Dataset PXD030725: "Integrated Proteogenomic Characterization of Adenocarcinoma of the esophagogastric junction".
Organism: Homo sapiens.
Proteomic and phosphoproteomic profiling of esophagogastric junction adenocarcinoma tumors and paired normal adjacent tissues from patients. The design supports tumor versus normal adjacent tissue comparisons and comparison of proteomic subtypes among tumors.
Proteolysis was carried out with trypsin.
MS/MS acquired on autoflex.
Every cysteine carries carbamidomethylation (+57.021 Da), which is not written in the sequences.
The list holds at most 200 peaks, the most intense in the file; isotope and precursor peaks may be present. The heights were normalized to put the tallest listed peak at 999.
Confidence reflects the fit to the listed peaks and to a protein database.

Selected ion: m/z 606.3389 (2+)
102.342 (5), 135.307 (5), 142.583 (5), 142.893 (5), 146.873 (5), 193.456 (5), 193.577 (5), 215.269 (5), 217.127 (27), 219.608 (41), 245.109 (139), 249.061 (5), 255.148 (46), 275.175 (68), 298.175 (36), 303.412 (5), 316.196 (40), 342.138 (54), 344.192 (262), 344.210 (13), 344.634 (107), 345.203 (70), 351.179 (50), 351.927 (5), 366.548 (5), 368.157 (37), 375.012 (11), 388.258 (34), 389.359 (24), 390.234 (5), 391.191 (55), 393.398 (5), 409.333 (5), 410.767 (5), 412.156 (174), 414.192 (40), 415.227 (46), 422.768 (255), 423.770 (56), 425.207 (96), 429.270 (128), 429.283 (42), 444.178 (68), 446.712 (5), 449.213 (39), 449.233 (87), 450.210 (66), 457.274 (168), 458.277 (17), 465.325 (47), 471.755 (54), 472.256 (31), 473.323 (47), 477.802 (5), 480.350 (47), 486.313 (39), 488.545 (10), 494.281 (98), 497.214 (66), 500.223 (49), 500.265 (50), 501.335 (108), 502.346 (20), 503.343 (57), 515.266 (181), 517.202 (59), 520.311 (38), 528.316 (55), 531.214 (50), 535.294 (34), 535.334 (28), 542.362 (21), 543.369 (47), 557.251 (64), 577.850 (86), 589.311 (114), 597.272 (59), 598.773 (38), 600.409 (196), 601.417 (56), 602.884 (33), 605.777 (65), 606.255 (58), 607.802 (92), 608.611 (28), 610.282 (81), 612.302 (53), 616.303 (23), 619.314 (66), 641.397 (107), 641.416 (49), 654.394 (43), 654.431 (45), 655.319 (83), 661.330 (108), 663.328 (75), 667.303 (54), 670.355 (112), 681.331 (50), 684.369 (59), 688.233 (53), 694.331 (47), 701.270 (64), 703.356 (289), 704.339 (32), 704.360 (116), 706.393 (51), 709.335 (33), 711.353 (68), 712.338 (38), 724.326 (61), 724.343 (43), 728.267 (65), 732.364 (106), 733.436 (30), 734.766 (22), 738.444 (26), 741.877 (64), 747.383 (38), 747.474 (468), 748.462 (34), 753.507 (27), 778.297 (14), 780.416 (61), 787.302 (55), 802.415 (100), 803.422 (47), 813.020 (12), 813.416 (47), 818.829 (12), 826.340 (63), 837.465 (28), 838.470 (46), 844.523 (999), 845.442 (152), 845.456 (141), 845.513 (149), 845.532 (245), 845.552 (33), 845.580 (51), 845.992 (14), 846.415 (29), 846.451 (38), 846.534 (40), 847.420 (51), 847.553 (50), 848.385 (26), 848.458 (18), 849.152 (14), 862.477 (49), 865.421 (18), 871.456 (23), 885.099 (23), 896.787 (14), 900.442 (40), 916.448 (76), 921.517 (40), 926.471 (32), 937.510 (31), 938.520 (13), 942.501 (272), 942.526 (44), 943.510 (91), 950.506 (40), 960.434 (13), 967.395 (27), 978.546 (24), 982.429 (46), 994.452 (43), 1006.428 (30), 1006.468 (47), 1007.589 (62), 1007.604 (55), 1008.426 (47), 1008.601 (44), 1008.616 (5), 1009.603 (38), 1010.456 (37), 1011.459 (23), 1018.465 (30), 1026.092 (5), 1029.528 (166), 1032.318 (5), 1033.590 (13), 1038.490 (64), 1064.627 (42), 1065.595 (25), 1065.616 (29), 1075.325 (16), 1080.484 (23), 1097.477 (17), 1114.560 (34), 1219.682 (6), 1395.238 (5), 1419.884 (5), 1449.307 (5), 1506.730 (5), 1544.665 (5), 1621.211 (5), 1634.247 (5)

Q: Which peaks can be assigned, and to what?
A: 844.523 -> y8 | 747.474 -> y7 | 422.768 -> y8++ | 600.409 -> y6 | 501.335 -> y5 | 711.353 -> b6 | 275.175 -> y3 | 1007.589 -> y9 | 601.417 -> y6 isotope | 1008.601 -> y9 isotope | 1064.627 -> y10 | 1009.603 -> y9 2nd isotope | 368.157 -> b3 | 388.258 -> y4 | 937.510 -> b8 | 1065.595 -> b10 | 938.520 -> b8 isotope

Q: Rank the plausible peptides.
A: FGYPFVIIAGK (confidence 0.99)